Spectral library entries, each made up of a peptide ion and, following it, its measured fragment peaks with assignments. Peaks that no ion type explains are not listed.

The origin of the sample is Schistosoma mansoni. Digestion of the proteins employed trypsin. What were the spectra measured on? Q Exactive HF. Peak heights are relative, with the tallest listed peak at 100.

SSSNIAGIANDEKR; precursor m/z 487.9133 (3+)
101.071  2.3 <AG-28 internal>
102.055  17.7 <imm(E)>
129.065  14.3 <AG internal>
143.118  12.4 <GI-28 internal>
147.076  23.9 <a2>
157.060  12.9 <b2-18>
157.133  3.8 <IA-28 internal>
171.112  4.3 <GI internal>
175.071  13.3 <b2>
175.119  16.1 <y1>
185.128  3.7 <IA internal>
200.139  12.4 <NI-28 internal>
202.082  25.0 <SN internal>
228.134  5.2 <NI internal>
242.149  27.5 <IAG internal>
244.092  6.4 <b3-18>
258.144  2.3 <EK internal>
303.213  13.5 <y2>
315.165  9.0 <SNI internal>
358.135  3.0 <b4-18>
376.147  2.3 <b4>
432.255  12.0 <y3>
451.736  2.8 <y8^2>
471.223  2.4 <b5-18>
547.282  11.6 <y4>
644.299  7.0 <y5-17>
661.324  37.2 <y5>
715.336  8.4 <y6-17>
732.361  100.0 <y6>
845.442  9.4 <y7>
885.436  7.6 <y8-17>
902.467  73.2 <y8>
956.483  2.3 <y9-17>
973.503  65.2 <y9>
1086.593  2.6 <y10>
Match probability: 99%

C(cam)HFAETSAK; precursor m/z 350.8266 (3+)
74.060  21.1 <y1^2>
84.045  33.1 <imm(E-18)>
84.081  34.1 <imm(K-17)>
101.108  2.4 <imm(K)>
110.071  9.6 <imm(H)>
120.081  24.4 <imm(F)>
129.102  36.8 <y1-18>
130.086  25.2 <y1-17>
133.043  3.7 <a1>
147.112  39.8 <y1>
200.139  2.2 <y2-18>
218.150  23.7 <y2>
280.085  2.8 <b2-18>
298.096  79.8 <b2>
305.181  33.8 <y3>
388.218  5.2 <y4-18>
406.228  24.7 <y4>
445.164  100.0 <b3>
516.201  32.8 <b4>
517.261  12.4 <y5-18>
645.245  4.8 <b5>
Match probability: 99%

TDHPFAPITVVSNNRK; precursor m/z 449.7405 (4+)
294.181  7.2 <PIT-18 internal>
312.192  6.1 <PIT internal>
316.165  6.1 <PFA internal>
336.130  11.0 <b3-18>
354.140  27.8 <b3>
411.260  4.1 <PITV internal>
417.256  4.3 <y3>
531.300  11.7 <y4>
570.267  6.3 <a5>
580.250  6.4 <b5-18>
598.261  25.8 <b5>
601.307  10.6 <y5-17>
618.331  78.7 <y5>
641.306  8.0 <a6>
651.289  7.1 <b6-18>
669.298  56.9 <b6>
700.376  8.0 <y6-17>
717.399  100.0 <y6>
816.467  13.7 <y7>
917.514  48.5 <y8>
Match probability: 99%

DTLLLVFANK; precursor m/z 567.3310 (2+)
120.080  26.2 <imm(F)>
129.102  60.0 <y1-18>
147.113  16.7 <y1>
217.081  25.7 <b2>
261.156  20.9 <y2>
312.156  100.0 <b3-18>
330.165  16.6 <b3>
332.194  29.7 <y3>
479.259  39.2 <y4>
578.331  27.0 <y5>
691.413  55.9 <y6>
804.497  43.2 <y7>
Match probability: 99%

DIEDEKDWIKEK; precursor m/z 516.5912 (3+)
129.102  42.2 <y1-18>
130.086  9.0 <y1-17>
147.112  11.5 <y1>
201.123  100.0 <a2>
229.118  5.7 <b2>
258.145  13.3 <y2-18>
276.155  10.6 <y2>
386.239  2.5 <y3-18>
404.249  13.3 <y3>
557.305  3.5 <WIKE internal>
651.319  2.0 <y10-18^2>
703.414  10.3 <y5>
818.438  19.2 <y6>
Match probability: 99%